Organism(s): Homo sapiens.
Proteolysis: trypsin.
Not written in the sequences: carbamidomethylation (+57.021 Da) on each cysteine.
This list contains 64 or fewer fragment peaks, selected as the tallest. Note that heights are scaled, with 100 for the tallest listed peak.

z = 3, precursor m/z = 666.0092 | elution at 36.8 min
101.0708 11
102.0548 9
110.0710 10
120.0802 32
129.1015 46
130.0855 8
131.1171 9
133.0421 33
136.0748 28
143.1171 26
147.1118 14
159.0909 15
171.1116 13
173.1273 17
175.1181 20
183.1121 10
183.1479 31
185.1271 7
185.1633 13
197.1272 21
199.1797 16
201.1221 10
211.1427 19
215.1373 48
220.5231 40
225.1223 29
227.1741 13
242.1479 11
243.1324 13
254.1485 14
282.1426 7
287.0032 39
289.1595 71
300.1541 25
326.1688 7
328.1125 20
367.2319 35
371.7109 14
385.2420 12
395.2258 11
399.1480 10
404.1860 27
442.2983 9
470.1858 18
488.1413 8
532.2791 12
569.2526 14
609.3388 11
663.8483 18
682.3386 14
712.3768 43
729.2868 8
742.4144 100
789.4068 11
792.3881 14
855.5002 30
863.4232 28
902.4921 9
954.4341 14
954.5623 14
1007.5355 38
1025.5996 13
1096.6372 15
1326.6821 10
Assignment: ELGICPDDAAVIPIKN(deam)NR, probability 0.95
Chemical formula: C85H142N24O29S
Calculated monoisotopic mass: 1995.0095 Da
Precursor error: -1.9 ppm
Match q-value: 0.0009
Source protein: Prolactin-inducible protein (PIP, P12273)
Location: 119-136
Taxon: Homo sapiens
Order not shown by the fragments: E1-L2, P13-I14
Assigned peaks: 742.4144 (y6+), 289.1595 (y2+), 215.1373 (a2+), 712.3768 (y13++), 133.0421 (imm. C(cam)), 183.1479 (IP-CO internal), 855.5002 (y7+), 225.1223 (b2-H2O+), 404.1860 (y3+), 143.1171 (LG-CO internal), 300.1541 (b3+), 175.1181 (y1+), 328.1125 (PDD internal), 211.1427 (IP internal), 470.1858 (PDDAA internal), 663.8483 (y12++), 1096.6372 (y10+), 954.5623 (y8+), 569.2526 (PDDAAV internal), 371.7109 (y6++), 792.3881 (y14++), 171.1116 (LG internal), 1025.5996 (y9+), 243.1324 (b2+), 532.2791 (y4+), 242.1479 (AAV internal), 395.2258 (b4-H2O+), 399.1480 (PDDA internal), 1326.6821 (y12+), 102.0548 (a1+), 488.1413 (CPDD internal), 282.1426 (b3-H2O+)